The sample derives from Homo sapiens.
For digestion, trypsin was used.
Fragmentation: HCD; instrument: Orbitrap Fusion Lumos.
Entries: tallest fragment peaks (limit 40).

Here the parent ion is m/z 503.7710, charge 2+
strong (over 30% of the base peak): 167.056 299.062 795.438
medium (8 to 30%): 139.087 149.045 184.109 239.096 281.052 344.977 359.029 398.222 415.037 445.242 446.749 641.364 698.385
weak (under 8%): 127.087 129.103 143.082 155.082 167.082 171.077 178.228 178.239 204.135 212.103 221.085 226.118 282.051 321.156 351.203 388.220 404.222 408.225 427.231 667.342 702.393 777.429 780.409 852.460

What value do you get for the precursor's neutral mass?
1005.527 Da. Working: subtract the proton mass 1.00728 from the m/z, then multiply by 2.

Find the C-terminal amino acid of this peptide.
That is lysine (K).

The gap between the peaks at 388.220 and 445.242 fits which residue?
It works out to 57.022, which fits glycine (G) (residue mass 57.021).

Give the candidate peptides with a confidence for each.
(cam)-GPPGPVGPSGK
Chance of being right: 85%

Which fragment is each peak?
204.135: y2 | 388.220: y4 | 445.242: y5 | 641.364: y7 | 698.385: y8 | 795.438: y9 | 398.222: y9^2 | 446.749: y10^2 | 212.103: b2 | 129.103: y1-H2O | 427.231: y5-H2O | 777.429: y9-H2O | 184.109: a2 | 351.203: int(PGPV) | 408.225: int(PGPVG)

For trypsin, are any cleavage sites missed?
The peptide contains none.

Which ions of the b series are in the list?
b2.